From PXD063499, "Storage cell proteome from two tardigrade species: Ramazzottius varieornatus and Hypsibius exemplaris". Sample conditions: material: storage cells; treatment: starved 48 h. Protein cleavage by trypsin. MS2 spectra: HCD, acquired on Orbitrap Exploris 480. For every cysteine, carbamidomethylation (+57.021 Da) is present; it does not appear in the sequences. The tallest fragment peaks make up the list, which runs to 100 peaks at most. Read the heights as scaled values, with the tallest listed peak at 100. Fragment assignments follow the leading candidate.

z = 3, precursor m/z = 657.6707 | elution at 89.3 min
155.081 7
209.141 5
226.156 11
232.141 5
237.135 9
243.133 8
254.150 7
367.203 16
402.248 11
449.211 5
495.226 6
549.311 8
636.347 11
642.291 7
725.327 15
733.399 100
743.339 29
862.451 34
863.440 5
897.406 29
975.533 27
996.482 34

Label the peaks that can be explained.
int PG 155.081
a2 209.141
y2 232.141
b2 237.135
int IE 243.133
int PGV 254.150
y7++ 367.203
y4 402.248
b8++ 449.211
b4 495.226
y5 549.311
y6 636.347
b5 642.291
b6-H2O 725.327
y7 733.399
b6 743.339
y8 862.451
b8 897.406
y9 975.533
b9 996.482

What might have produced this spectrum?
HVEEFTPGVIEPSFGIGR (prob. 99%)